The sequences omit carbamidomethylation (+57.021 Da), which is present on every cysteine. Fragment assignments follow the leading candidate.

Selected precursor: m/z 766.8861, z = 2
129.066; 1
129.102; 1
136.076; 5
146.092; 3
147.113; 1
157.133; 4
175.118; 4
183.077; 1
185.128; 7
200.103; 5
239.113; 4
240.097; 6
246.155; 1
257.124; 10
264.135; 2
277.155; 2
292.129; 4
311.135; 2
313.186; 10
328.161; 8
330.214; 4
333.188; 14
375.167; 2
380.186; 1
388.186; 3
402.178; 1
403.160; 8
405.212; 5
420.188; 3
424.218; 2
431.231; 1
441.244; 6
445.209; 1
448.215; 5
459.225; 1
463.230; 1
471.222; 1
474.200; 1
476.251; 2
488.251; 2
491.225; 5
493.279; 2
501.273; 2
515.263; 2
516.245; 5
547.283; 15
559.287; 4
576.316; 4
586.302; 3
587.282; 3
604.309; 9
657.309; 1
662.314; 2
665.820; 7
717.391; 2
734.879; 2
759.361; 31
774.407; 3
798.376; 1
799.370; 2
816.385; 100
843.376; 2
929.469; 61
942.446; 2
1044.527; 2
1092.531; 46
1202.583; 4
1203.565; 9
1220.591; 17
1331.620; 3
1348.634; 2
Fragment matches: y1 at 175.118, y2 at 246.155, y3 at 333.188, y4 at 448.215, y5 at 547.283, y6 at 662.314, y7 at 759.361, y7^2 at 380.186, y8 at 816.385, y9 at 929.469, y10 at 1092.531, y11 at 1220.591, y12 at 1348.634, b2 at 185.128, b3 at 313.186, b4 at 441.244, b5 at 604.309, b6 at 717.391, b7 at 774.407, y8-H2O at 798.376, y11-H2O at 1202.583, y11-NH3 at 1203.565, y12-NH3 at 1331.620, y12-H2O^2 at 665.820, b4-NH3 at 424.218, b5-H2O at 586.302, b5-NH3 at 587.282, a2 at 157.133, a5 at 576.316, internal AQ at 200.103, internal QQ at 257.124, internal QY-CO at 264.135, internal YL at 277.155, internal QY at 292.129, internal AQQ at 328.161, internal QYL at 405.212, internal QQY at 420.188, internal YLGP at 431.231, internal AQQY at 491.225, imm Y at 136.076
Proposed sequence: IAQQYLGPDVDSAR (99%)
Mods: none | Precursor error: -3.5 ppm | Matched intensity: 85% | Bonds covered: 12 of 13 | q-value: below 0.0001 | Order not shown by the fragments: I1-A2

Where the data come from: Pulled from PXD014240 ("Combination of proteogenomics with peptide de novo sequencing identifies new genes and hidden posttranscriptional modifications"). The sample analysed here came from Sordaria macrospora. The peptides result from digestion with trypsin.